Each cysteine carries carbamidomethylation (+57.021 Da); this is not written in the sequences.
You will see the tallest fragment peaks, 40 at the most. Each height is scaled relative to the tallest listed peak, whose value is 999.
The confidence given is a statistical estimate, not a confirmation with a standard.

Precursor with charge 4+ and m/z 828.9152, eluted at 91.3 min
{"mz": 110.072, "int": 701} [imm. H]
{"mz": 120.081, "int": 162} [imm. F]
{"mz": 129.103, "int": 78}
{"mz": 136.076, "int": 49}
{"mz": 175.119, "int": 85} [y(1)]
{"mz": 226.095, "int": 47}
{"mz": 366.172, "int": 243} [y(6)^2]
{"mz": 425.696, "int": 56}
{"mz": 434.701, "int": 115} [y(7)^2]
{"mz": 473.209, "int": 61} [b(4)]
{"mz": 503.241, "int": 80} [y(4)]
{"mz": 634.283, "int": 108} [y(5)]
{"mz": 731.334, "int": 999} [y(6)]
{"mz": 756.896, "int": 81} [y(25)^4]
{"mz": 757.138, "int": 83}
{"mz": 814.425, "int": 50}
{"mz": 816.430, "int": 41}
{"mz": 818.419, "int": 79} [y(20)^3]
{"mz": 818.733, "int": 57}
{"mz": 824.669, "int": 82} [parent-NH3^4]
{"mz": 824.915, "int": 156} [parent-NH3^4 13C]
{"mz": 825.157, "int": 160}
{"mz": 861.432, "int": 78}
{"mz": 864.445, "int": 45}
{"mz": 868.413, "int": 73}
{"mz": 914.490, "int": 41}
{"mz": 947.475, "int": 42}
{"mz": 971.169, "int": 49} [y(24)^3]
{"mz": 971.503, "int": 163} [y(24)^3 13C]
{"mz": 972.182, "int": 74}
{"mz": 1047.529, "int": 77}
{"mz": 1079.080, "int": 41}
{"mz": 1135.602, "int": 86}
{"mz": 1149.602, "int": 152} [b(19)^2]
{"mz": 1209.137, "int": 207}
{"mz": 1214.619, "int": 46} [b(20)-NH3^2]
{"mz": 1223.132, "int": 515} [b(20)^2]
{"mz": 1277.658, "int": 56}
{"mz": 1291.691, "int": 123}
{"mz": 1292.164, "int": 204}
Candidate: (ac)-MDIAIHHPWLRRPMGFPSLFHPMCPAR - 90%
Modified residues: acetylation on the N-terminus; Monoisotopic mass: 3311.6242 Da; Explained intensity: 69%; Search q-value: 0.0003; Taxon: Pogona vitticeps

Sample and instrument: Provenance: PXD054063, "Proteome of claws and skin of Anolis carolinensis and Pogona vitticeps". Species in the dataset: Anolis carolinensis and Pogona vitticeps. Sample conditions: material: back skin. Proteins were subjected to digestion with trypsin. Instrument: Orbitrap Exploris 480; fragmentation: HCD.